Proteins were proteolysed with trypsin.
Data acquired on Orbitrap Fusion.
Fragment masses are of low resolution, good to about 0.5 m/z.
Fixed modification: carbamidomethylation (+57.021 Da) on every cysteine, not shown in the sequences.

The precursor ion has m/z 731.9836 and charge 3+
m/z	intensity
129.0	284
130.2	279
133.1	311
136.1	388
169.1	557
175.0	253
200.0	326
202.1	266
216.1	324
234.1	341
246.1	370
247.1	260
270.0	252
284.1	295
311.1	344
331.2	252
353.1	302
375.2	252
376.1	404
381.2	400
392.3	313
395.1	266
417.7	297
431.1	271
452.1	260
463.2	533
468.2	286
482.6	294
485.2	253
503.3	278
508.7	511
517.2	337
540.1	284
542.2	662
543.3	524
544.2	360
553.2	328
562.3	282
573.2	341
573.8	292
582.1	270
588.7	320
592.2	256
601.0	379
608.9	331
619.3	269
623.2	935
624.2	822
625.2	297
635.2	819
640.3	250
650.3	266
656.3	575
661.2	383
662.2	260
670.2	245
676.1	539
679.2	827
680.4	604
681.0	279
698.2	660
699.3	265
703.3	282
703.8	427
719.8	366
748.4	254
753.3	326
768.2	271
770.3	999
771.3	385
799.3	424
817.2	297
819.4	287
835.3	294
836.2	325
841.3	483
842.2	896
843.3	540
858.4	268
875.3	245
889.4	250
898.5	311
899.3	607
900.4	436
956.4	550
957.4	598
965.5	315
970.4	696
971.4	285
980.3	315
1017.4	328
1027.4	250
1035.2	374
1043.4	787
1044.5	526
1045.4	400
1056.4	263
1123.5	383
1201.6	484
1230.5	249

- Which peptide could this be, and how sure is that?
  YTTIEEQDASSQAFCSSNR
Confidence in the match: secure, 99%
Runners-up: nothing close

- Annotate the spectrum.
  {"immonium Y": 136.1, "y1": 175.0, "y3": 376.1, "y4": 463.2, "y8^2": 485.2, "y5": 623.2, "y6": 770.3, "y6 M+1": 771.3, "y7": 841.3, "y15^2": 858.4, "y17^2": 965.5, "b8": 980.3, "y9": 1056.4}

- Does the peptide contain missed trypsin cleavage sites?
  It has none.